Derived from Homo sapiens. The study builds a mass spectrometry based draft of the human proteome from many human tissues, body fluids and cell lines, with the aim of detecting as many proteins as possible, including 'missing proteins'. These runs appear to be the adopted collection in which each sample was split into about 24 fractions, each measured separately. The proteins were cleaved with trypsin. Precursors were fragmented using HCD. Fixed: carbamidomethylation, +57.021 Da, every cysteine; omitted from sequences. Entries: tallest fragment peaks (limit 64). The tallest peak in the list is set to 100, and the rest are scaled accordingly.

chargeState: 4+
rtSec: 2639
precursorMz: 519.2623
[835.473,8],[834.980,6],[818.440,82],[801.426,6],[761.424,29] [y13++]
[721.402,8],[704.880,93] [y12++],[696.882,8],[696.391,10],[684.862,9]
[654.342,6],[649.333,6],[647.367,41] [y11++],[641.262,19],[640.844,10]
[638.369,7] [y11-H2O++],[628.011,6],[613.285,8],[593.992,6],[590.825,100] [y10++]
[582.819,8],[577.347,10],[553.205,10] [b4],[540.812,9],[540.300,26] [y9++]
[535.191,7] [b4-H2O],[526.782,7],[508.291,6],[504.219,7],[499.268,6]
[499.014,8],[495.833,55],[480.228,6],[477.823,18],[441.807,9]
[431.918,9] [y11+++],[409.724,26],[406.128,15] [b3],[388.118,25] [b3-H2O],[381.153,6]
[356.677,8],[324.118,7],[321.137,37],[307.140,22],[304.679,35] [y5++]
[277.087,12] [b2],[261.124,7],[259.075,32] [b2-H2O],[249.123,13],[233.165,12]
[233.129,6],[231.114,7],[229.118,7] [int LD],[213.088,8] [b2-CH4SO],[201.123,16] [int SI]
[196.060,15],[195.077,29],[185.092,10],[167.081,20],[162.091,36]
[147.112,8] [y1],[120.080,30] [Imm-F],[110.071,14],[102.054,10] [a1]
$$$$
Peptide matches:
#1 EM[Oxidation]EFLDITSIRDTRFGK, very high, 99%
PTMs: oxidation on M2
Chemical formula: C90H144N24O30S
Theoretical neutral mass: 2073.0201 Da
Precursor error: +0.0 ppm
Bonds covered: 9 of 16
Source protein: 1-phosphatidylinositol 4,5-bisphosphate phosphodiesterase beta-2 (PLCB2, Q00722)
Location: 55-71
Taxon: Homo sapiens
Neutral mass: 2073.020 Da
Order not fixed by the main ion series: E1-M2, S9-D12, T13-G16